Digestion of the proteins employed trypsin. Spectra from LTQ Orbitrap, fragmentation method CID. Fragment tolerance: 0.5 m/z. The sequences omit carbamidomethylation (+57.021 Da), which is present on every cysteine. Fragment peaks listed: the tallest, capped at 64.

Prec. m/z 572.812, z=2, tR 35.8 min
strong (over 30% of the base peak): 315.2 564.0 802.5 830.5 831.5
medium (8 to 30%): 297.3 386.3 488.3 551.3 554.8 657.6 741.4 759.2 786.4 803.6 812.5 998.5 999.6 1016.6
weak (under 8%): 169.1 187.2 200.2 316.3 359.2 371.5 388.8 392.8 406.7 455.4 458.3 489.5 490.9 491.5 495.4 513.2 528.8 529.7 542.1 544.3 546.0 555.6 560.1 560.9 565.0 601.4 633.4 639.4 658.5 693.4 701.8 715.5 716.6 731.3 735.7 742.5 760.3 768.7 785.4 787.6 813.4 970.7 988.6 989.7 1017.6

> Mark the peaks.
315.2 = y3; 386.3 = y4; 544.3 = y6; 657.6 = y7; 786.4 = y8; 988.6 = y10; 359.2 = b3; 488.3 = b4; 601.4 = b5; 830.5 = b8; 998.5 = b10; 200.2 = y2-18; 297.3 = y3-18; 639.4 = y7-18; 741.4 = b7-18; 812.5 = b8-18; 802.5 = a8; 564.0 = p-18^2; 489.5 = b4 iso1; 787.6 = y8 iso1; 831.5 = b8 iso1; 989.7 = y10 iso1; 999.6 = b10 iso1

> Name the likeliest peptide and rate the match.
RMAEIGTAPAK, 0.99

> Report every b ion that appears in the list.
b3, b4, b5, b8 and b10.